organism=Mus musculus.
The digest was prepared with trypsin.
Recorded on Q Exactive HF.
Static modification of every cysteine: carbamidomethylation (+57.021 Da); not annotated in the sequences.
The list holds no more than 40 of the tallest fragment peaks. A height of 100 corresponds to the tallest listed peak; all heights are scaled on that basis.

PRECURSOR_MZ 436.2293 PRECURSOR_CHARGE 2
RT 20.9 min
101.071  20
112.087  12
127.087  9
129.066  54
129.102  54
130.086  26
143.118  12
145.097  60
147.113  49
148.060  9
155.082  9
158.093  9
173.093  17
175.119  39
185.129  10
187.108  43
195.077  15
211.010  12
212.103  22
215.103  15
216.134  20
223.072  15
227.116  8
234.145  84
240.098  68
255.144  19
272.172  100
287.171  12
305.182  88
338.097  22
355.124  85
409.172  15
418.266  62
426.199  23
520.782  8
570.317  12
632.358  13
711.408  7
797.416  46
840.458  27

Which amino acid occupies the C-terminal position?
K, lysine.

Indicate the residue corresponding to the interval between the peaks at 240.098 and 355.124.
The gap equals 115.026 and corresponds to aspartate (D), which has a residue mass of 115.027.

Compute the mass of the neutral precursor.
From (m/z − 1.00728) × 2 we get 870.444 Da.

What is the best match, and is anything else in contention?
[Gln->pyro-Glu]-QQDVIASK
ID confidence: 0.99

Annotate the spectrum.
147.11 y1, 234.15 y2, 305.18 y3, 418.27 y4, 632.36 y6, 240.10 b2, 355.12 b3, 129.10 y1-H2O, 130.09 y1-NH3, 216.13 y2-H2O, 287.17 y3-H2O, 223.07 b2-NH3, 338.10 b3-NH3, 212.10 a2, 185.13 IA internal, 187.11 DV-CO internal, 215.10 DV internal, 101.07 immonium Q

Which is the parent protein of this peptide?
Lactotransferrin (Ltf, P08071), residues 353 to 360.

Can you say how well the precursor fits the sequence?
We calculate m/z 436.2296, so the error is -0.7 ppm.

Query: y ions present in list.
y1, y2, y3, y4 and y6.

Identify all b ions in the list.
b2 and b3.